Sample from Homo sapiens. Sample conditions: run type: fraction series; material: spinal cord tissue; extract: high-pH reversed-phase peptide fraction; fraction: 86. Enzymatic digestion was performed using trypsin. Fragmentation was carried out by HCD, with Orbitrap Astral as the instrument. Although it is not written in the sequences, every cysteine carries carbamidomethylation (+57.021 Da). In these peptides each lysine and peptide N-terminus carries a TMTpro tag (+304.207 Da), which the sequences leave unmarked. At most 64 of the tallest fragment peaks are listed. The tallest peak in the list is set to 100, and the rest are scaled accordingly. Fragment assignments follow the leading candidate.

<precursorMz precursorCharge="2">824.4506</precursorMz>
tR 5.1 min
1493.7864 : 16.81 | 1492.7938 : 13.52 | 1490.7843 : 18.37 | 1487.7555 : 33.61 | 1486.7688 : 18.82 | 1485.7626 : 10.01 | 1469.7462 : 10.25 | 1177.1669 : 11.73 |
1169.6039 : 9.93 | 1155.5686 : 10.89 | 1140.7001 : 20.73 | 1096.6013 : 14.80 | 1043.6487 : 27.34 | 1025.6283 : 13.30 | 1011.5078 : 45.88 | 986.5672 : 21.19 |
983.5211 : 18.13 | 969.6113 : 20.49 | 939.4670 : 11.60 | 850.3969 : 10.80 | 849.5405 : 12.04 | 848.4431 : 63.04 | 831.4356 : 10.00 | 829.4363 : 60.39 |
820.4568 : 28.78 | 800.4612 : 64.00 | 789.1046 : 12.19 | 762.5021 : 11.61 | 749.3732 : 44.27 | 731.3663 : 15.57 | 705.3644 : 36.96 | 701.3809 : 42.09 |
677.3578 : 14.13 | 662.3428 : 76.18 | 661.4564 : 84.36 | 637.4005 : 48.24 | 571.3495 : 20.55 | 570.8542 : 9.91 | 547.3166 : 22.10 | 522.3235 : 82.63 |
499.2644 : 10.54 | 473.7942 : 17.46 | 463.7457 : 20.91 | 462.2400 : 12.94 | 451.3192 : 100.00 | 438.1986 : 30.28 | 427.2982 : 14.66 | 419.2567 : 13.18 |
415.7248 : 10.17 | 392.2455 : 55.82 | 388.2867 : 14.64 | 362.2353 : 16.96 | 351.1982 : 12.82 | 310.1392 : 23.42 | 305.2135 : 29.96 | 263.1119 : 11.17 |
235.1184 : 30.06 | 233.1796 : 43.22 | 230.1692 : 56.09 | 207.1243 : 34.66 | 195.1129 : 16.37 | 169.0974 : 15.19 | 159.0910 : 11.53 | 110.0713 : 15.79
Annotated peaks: 451.3192 -> y1 +K, 637.4005 -> y2 +W, 800.4612 -> y3 +Y, 986.5672 -> y5 +SV, 362.2353 -> b1 +G, 419.2567 -> b2 +G, 547.3166 -> b3 +Q, 662.3428 -> b4 +D, 749.3732 -> b5 +S, 848.4431 -> b6 +V, 1011.5078 -> b7 +Y, 731.3663 -> b5-H2O, 159.0910 -> immonium W, 305.2135 -> cleaved tag
Assignment: GGQDSVYWK - near certain
Formula: C63[13C]14H116N14[15N]4O21
Theoretical neutral mass: 1646.8914 Da
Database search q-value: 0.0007
Source protein: F-box only protein 2 (FBXO2, Q9UK22)
Residues: 272-280
Protein's organism: Homo sapiens